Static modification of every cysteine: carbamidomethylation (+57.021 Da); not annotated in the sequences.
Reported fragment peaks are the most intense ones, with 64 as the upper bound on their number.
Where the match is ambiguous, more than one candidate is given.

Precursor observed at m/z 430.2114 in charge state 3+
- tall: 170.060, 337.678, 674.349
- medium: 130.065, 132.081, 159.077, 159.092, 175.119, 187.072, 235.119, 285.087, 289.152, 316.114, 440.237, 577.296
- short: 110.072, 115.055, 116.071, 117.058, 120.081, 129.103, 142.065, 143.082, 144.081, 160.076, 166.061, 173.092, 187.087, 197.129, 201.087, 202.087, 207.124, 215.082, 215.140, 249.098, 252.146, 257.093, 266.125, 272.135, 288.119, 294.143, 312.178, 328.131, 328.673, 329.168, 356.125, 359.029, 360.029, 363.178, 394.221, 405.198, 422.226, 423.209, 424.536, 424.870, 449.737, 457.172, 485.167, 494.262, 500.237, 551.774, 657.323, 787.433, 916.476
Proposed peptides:
#1 WDAQ[Deamidated]IPHQHR	secure, 99%
Formula: C57H81N19O16; Calculated mass: 1287.6109 Da; Intensity explained: 66%; Bonds covered: 9 of 9; Protein match: Hepatocyte growth factor-like protein (MST1, P26927); Position in protein: 307-316; Taxon: Homo sapiens; Precursor neutral mass: 1287.612 Da; Residues the ladder does not order: none
Peak annotations: 175.119 y1, 312.178 y2, 440.237 y3, 577.296 y4, 289.152 y4 2+, 674.349 y5, 337.678 y5 2+, 787.433 y6, 394.221 y6 2+, 916.476 y7, 494.262 y8 2+, 551.774 y9 2+, 422.226 y3-H2O, 423.209 y3-NH3, 657.323 y5-NH3, 329.168 y5-NH3 2+, 485.167 b4-NH3, 424.536 parent-NH3 3+, 159.077 DA-CO internal, 173.092 AQ[Deamidated]-CO internal, 187.072 DA internal, 201.087 AQ[Deamidated] internal, 207.124 PH-CO internal, 235.119 PH internal, 266.125 HQ internal, 316.114 DAQ[Deamidated] internal, 363.178 PHQ internal, 500.237 PHQH internal, 110.072 imm H, 159.092 imm W, 424.870 parent-NH3 3+ isotope

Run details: Sample origin: Homo sapiens. The protease here was trypsin. Ion dissociation was performed by HCD.